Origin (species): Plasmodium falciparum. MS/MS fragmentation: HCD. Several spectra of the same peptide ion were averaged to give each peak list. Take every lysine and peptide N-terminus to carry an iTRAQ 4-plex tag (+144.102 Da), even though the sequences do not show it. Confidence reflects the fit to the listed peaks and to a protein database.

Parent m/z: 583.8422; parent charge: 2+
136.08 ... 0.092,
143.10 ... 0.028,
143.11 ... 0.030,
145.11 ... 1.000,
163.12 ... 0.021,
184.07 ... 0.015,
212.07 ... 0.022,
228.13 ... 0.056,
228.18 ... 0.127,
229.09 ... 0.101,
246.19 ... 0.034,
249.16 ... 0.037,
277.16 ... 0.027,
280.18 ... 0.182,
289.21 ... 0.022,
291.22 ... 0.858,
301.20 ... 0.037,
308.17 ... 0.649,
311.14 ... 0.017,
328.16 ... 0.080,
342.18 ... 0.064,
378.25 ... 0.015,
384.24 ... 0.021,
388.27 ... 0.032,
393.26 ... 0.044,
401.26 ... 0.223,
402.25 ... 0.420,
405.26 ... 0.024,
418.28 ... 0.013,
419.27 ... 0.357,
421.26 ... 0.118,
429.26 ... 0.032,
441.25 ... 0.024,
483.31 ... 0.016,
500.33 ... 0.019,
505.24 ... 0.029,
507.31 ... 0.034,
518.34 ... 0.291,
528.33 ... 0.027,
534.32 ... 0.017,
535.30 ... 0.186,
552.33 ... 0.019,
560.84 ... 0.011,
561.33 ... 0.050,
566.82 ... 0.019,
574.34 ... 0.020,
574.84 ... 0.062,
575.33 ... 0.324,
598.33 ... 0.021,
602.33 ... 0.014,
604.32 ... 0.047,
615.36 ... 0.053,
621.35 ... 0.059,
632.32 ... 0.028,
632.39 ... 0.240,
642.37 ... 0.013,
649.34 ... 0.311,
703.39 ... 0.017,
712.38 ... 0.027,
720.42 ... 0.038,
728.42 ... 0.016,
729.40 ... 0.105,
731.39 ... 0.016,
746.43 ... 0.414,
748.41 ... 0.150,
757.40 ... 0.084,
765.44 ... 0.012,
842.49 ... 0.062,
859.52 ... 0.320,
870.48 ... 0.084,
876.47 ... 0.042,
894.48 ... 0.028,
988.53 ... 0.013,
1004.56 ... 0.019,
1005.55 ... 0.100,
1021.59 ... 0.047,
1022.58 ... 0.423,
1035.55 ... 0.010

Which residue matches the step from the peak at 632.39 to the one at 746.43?
They sit 114.04 apart, and that matches asparagine (N) (residue mass 114.04).

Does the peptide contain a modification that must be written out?
Negative.

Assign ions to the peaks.
y(1) +K: 291.22
y(2) +Q: 419.27
y(3) +V: 518.34
y(4) +N: 632.39
y(5) +N: 746.43
y(6) +I: 859.52
b(1) +Y: 308.17
b(2) +I: 421.26
b(3) +N: 535.30
b(4) +N: 649.34
b(5) +V: 748.41
b(6) +Q: 876.47
y(2)-H2O: 401.26
y(2)-NH3: 402.25
y(3)-H2O: 500.33
y(4)-NH3: 615.36
y(5)-NH3: 729.40
y(6)-NH3: 842.49
b(4)-NH3: 632.32
b(5)-NH3: 731.39
a(1): 280.18
a(2): 393.26
a(3): 507.31
a(4): 621.35
a(5): 720.42
parent-H2O 2+: 574.84
parent-NH3 2+: 575.33
int. IN: 228.13
int. NN: 229.09
int. NNV: 328.16
int. INN: 342.18
int. INNV: 441.25
imm. Y: 136.08
cleaved tag: 145.11

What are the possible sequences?
YINNVQK (99%)

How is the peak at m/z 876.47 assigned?
The ion observed at m/z 876.47 is b(6). It represents the first 6 residues (YINNVQ), charge 1+.

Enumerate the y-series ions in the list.
y1, y2, y3, y4, y5 and y6.

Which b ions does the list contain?
b1, b2, b3, b4, b5 and b6.